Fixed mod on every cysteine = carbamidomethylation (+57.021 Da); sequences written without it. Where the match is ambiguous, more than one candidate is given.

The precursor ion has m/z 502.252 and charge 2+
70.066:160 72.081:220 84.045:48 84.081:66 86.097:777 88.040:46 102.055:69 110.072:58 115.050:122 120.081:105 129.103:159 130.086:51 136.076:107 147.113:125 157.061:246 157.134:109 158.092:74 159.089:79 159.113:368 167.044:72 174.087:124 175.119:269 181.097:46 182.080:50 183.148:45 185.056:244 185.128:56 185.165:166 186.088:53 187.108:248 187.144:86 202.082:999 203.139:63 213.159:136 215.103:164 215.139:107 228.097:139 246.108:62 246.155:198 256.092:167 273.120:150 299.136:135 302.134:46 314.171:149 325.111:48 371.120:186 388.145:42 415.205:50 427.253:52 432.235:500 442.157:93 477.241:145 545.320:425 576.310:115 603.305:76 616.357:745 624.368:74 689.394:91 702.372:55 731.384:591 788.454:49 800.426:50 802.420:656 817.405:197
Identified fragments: {"y1": 175.119, "y2": 246.155, "y3": 432.235, "y4": 545.320, "y5": 616.357, "y6": 731.384, "y7": 802.420, "b2": 202.082, "b3": 273.120, "b4": 388.145, "y1-NH3": 158.092, "y3-NH3": 415.205, "b2-NH3": 185.056, "b3-NH3": 256.092, "b4-NH3": 371.120, "b5-NH3": 442.157, "a2": 174.087, "internal AL-CO": 157.134, "internal AL": 185.128, "internal NA": 186.088, "immonium L/I": 86.097, "immonium D": 88.040, "immonium W": 159.089}
Top hit: SNADALWAR, probability 0.99
Modified residues: none | Chemical formula: C43H66N14O14 | Calculated monoisotopic mass: 1002.4883 Da | Explained intensity: 59% | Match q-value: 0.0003 | Precursor neutral mass: 1002.489 Da

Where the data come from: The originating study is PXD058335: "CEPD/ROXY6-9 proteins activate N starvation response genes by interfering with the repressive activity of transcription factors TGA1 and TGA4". The material is from Arabidopsis thaliana. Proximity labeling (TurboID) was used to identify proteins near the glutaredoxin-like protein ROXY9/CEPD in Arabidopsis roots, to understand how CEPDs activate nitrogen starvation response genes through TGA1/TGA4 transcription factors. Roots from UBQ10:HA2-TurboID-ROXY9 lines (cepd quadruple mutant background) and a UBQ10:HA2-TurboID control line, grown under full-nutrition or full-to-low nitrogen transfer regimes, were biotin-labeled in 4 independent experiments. Experimental condition: strain: Col-0; material: root; treatment: biotin 150 µM, 1 h; extract: streptavidin pull-down of biotinylated proteins. The peptides result from digestion with trypsin. What were the spectra measured on? Q Exactive HF. Charge deconvolution was applied to those fragments whose charge was readable.